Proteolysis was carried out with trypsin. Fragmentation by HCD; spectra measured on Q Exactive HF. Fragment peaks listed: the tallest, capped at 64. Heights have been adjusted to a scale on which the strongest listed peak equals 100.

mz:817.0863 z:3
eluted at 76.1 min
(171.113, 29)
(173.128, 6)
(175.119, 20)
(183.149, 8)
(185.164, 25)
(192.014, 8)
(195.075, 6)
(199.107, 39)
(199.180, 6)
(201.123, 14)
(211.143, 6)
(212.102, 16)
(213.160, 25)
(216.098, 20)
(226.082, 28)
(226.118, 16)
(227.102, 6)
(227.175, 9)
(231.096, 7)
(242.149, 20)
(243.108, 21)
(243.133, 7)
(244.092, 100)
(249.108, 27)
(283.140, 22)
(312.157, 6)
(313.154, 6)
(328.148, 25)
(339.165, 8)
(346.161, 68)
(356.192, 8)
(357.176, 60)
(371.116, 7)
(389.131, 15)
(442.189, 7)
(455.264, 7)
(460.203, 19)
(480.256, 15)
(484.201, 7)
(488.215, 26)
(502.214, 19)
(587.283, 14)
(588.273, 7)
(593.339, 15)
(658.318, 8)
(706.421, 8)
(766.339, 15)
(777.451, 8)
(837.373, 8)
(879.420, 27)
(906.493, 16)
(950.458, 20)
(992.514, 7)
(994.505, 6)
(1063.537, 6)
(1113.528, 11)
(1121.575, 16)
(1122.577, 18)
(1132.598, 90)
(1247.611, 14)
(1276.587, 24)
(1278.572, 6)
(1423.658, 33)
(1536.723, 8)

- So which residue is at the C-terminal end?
  Glutamate, symbol E.

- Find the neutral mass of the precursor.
  2448.237 Da, i.e. (m/z − 1.00728) × 3.

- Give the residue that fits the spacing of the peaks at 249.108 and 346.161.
  A residue mass of 97.053, that of proline (P), matches the observed gap of 97.053.

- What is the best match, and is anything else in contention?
  NEIMVAPDKDYFLIVIQNPTE
How sure: 99%
Other candidates: none

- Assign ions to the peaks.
  - 171.113: int VA
- 185.164: int IV-CO
- 199.107: int PT
- 199.180: int LI-CO
- 212.102: int NP
- 213.160: int IV
- 216.098: a2
- 226.082: b2-H2O
- 227.175: int LI
- 231.096: y2-H2O
- 242.149: int IQ
- 243.108: int QN
- 243.133: int EI
- 244.092: b2
- 249.108: y2
- 328.148: y3-H2O
- 339.165: b3-H2O
- 346.161: y3
- 356.192: int IQN
- 357.176: b3
- 442.189: y4-H2O
- 455.264: int VIQN
- 460.203: y4
- 488.215: b4
- 587.283: b5
- 658.318: b6
- 766.339: int PDKDYF
- 1113.528: b10
- 1276.587: b11
- 1423.658: b12
- 1536.723: b13

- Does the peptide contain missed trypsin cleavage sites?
  1 found, after K9.